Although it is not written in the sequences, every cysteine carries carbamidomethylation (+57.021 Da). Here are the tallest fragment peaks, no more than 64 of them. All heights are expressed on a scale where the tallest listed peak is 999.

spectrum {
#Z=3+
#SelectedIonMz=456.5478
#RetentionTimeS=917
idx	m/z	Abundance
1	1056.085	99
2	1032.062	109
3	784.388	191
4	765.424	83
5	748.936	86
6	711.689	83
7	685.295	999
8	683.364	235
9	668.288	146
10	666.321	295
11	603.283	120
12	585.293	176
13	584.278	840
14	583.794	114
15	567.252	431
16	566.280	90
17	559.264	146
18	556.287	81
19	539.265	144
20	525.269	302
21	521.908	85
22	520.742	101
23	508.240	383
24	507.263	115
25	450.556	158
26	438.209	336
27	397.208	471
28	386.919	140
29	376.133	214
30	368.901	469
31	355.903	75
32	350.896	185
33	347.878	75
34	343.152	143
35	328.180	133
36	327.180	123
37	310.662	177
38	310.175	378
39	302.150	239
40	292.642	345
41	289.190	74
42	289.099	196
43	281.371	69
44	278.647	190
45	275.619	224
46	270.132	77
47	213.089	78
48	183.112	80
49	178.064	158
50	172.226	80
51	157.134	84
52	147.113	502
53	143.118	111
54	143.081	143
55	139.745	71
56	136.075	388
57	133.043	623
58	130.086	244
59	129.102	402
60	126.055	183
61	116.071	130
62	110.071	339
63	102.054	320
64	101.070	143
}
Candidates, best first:
1. (+42.01)-QRQEVCQSYK | 0.99
Modifications: acetylation on the N-terminus
Bonds covered: 7 of 9
Protein's organism: Homo sapiens
Order not shown by the fragments: Q1-R2, Q3-E4
Peak assignments:
101.070	Q immonium
102.054	E immonium
129.102	y1-H2O
130.086	y1-NH3
133.043	C(cam) immonium
136.075	Y immonium
143.081	a1
147.113	y1
292.642	b4(2+)
310.175	y2
327.180	b2
343.152	y5(2+)
397.208	y3
438.209	b3-NH3
508.240	y4-NH3
525.269	y4
556.287	a4
567.252	b4-NH3
584.278	b4
666.321	b5-NH3
685.295	y5

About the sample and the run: The sample was sourced from Homo sapiens. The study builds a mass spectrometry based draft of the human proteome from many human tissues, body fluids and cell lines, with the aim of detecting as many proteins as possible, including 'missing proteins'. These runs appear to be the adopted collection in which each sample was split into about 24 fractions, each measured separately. For digestion, trypsin was used. Spectra were acquired by HCD fragmentation.